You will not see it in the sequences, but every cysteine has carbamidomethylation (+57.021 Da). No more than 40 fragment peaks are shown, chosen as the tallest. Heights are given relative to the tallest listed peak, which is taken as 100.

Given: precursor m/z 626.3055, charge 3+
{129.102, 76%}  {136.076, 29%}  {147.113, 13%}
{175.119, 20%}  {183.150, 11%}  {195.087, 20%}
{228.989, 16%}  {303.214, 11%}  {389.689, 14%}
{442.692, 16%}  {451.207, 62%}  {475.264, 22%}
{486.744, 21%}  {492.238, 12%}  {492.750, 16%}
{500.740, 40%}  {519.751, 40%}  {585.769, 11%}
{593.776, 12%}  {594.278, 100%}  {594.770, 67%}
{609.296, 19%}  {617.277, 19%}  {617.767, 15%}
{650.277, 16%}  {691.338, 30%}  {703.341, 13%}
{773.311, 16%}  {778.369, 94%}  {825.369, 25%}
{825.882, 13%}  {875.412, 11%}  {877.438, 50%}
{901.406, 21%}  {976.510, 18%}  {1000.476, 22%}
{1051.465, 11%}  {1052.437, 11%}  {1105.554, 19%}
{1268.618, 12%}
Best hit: KVDN(deam)HYEIVSSEGDRK
Estimated probability: 60%
Also possible: KVDN(deam)HYEVISSEGDRK (10%)
Observed mass: 1875.895 Da
Fragment annotation under the best match:
m/z 129.10: y1-H2O+
m/z 136.08: imm Y
m/z 147.11: y1+
m/z 303.21: y2+
m/z 389.69: y7++
m/z 475.26: y4+
m/z 500.74: b8++
m/z 691.34: y6+
m/z 778.37: y7+
m/z 825.37: y14++
m/z 877.44: y8+
m/z 1000.48: b8+

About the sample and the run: Sample conditions: organism: Metallosphaera javensis; material: whole cells; treatment: none (host monoculture). For digestion, trypsin was used. The instrument was Orbitrap Exploris 480, and the fragmentation method was HCD.